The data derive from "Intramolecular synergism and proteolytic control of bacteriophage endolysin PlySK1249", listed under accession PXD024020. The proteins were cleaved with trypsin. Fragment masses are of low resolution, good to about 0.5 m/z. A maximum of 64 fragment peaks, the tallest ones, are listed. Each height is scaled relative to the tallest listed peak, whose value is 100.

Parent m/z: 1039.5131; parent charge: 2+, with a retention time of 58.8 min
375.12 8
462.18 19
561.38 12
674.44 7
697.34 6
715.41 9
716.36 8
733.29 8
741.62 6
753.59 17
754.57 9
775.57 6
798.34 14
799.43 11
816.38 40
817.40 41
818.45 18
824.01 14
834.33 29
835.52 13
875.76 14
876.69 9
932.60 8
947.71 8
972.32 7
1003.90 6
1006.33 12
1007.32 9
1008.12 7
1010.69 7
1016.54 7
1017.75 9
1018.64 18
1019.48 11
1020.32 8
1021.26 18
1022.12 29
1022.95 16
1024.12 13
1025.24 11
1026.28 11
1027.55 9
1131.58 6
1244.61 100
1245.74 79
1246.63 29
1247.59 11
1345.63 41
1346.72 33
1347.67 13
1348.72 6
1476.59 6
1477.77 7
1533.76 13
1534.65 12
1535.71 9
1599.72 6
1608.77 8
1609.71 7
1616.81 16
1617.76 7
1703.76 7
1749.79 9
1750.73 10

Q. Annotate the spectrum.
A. y3 +PMK 375.12, y4 +S 462.18, y5 +V 561.38, y6 +I 674.44, y7 +T 775.57, y10 +AAT 1018.64, y12 +PE 1244.61, y13 +T 1345.63, y14 +M 1476.59, y15 +G 1533.76, y17 +SE 1749.79, b7 733.29, b8 +T 834.33, b11 +PEA 1131.58, b16 1616.81, b17 +S 1703.76, b7-H2O 715.41, b8-H2O 816.38, b8-NH3 817.40, b16-NH3 1599.72, b8-NH3 isotope 818.45, b8 isotope 835.52, y10 isotope 1019.48, y12 isotope 1245.74, y13 isotope 1346.72, y14 isotope 1477.77, y15 isotope 1534.65, b16 isotope 1617.76, y17 isotope 1750.73

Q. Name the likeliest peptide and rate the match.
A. NTISEGMTPEAATTIVSPMK (99%)

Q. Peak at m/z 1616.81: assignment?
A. m/z 1616.81 represents b16, namely the first 16 residues (NTISEGMTPEAATTIV), charge 1+.

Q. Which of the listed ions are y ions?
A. y3, y4, y5, y6, y7, y10, y12, y13, y14, y15 and y17.

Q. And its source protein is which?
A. Sip (sip, B5G543, Streptococcus agalactiae), residues 141 to 160 (shared; other genes: 4).

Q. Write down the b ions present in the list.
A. b7, b8, b11, b16 and b17.